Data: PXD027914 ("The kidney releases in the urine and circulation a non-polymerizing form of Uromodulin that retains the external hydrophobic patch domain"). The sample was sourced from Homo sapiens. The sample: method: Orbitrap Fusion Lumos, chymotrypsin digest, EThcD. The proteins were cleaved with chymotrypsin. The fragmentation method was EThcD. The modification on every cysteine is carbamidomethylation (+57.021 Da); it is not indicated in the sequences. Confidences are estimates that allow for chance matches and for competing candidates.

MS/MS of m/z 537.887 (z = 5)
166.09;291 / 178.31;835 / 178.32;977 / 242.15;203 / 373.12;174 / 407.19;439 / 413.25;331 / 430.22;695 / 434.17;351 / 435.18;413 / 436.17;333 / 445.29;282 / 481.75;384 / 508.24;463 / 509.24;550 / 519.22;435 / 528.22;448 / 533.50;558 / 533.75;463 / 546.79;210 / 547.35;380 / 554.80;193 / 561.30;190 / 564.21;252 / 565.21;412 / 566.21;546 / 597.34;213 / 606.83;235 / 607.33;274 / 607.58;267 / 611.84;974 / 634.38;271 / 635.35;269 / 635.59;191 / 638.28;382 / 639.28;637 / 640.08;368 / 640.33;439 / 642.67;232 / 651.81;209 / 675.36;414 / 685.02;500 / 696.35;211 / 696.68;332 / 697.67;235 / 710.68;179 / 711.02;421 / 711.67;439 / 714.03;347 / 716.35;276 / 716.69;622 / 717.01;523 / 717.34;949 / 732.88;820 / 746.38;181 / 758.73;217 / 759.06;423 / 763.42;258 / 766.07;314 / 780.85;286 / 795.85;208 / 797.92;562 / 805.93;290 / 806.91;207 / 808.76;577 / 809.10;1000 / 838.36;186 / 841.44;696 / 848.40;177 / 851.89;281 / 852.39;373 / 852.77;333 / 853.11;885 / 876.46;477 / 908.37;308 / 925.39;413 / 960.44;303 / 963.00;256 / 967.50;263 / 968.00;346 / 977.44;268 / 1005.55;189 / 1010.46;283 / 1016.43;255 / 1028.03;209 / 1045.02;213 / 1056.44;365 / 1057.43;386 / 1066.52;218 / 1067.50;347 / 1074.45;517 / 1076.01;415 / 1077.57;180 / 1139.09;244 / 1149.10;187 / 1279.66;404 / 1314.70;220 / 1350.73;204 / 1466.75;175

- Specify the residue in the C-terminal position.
  Phenylalanine [F].

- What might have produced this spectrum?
  LQPGSPRKPPM[Oxidation]DEKSLEESRKIF
ID confidence: firm

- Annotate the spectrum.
  - 166.09: y1
- 242.15: b2
- 413.25: c4
- 546.79: z9^2
- 547.35: z4
- 554.80: y9^2
- 561.30: c15^3
- 597.34: c6
- 611.84: c11^2
- 634.38: z5
- 675.36: z11^2
- 685.02: c18^3
- 714.03: c19^3
- 716.35: b13-18^2
- 732.88: z12^2
- 758.73: z19^3
- 759.06: z19^3 M+1
- 763.42: z6
- 766.07: c20^3
- 797.92: c14^2
- 808.76: c21^3
- 809.10: c21^3 M+1
- 841.44: c15^2
- 852.77: z22^3
- 853.11: z22^3 M+1
- 967.50: z16^2
- 968.00: z16^2 M+1
- 1005.55: z8
- 1350.73: z11+1
- 1466.75: c13

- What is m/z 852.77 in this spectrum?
  Peak m/z 852.77 -> z22^3: the last 22 residues (QPGSPRKPPMDEKSLEESRKIF), charge 3+.

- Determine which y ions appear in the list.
  y1 and y9.